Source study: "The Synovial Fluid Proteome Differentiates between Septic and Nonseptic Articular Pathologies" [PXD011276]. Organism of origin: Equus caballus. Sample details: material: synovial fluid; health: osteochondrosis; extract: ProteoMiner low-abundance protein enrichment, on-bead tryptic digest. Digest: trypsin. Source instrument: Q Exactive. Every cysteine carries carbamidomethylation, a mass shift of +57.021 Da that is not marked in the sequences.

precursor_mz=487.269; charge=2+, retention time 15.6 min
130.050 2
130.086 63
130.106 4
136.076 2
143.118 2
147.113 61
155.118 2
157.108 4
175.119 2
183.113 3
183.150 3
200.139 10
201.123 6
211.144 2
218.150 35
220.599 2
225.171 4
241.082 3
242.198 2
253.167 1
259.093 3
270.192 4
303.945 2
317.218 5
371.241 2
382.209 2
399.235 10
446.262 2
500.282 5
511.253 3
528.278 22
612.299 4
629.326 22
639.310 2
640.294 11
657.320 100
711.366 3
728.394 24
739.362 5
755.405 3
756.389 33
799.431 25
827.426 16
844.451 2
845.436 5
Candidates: {"RIEEEVAK": 0.98}
PTMs: none; Formula: C41H72N12O15; Calculated monoisotopic mass: 972.5240 Da; Order not shown by the fragments: R1-I2
Identified fragments: 130.086 y1-NH3; 147.113 y1; 200.139 y2-H2O; 201.123 y2-NH3; 218.150 y2; 241.082 internal-EE-H2O; 242.198 a2; 253.167 b2-NH3; 259.093 internal-EE; 270.192 b2; 317.218 y3; 371.241 a3; 382.209 b3-NH3; 399.235 b3; 446.262 y4; 500.282 a4; 511.253 b4-NH3; 528.278 b4; 629.326 a5; 639.310 b5-H2O; 640.294 b5-NH3; 657.320 b5; 728.394 a6; 739.362 b6-NH3; 756.389 b6; 799.431 a7; 827.426 b7